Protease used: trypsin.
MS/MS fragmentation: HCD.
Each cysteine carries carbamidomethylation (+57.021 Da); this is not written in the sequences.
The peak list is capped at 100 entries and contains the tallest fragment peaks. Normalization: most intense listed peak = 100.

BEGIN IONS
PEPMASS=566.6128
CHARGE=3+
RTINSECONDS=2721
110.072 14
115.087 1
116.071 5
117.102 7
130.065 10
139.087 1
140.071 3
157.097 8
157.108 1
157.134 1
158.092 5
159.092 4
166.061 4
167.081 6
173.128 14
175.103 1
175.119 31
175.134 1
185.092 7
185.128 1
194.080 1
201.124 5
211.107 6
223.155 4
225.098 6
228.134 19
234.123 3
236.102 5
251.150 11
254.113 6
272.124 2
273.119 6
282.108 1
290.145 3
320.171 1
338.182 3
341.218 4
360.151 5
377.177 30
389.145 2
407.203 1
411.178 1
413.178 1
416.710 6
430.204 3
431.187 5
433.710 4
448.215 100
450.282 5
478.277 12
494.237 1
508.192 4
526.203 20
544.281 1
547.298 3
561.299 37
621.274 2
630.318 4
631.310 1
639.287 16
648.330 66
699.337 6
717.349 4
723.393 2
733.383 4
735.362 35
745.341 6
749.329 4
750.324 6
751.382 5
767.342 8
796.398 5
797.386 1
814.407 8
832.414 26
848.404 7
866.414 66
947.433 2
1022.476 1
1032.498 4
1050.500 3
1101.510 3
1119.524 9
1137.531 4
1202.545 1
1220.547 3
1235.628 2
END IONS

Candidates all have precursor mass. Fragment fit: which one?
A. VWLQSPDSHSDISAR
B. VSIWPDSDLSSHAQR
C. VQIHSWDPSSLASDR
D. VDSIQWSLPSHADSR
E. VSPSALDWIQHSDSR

VQIHSWDPSSLASDR, choice C. The number of matched b and y ions is 6 for A, 1 for B, 19 for C, 3 for D and 2 for E.

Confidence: near certain, 99%
Marked peaks:
Imm-H	110.072
int. PS-CO	157.097
y1-H2O+	157.108
int. LA-CO	157.134
y1-NH3+	158.092
Imm-W	159.092
int. PS-H2O	167.081
int. SL-CO	173.128
y1+	175.119
int. PS	185.092
int. LA	185.128
int. SL	201.124
b2-NH3+	211.107
int. IH-CO	223.155
int. HS	225.098
b2+	228.134
int. IH	251.150
int. PSS-H2O	254.113
int. PSS	272.124
y2-NH3+	273.119
y2+	290.145
int. IHS-H2O	320.171
int. IHS	338.182
b3+	341.218
y3-NH3+	360.151
y3+	377.177
int. SWD	389.145
int. HSW	411.178
y8++	416.710
y4-H2O+	430.204
y4-NH3+	431.187
b7++	433.710
y4+	448.215
a4+	450.282
b4+	478.277
int. HSWD	526.203
b5-H2O+	547.298
y5+	561.299
y6-H2O+	630.318
y6+	648.330
y7-H2O+	717.349
a6+	723.393
b6-H2O+	733.383
y7+	735.362
b6+	751.382
y8-H2O+	814.407
y8+	832.414
b7-H2O+	848.404
b7+	866.414
y9+	947.433
b9+	1050.500
b10-H2O+	1119.524
b10+	1137.531
y11-H2O+	1202.545
y11+	1220.547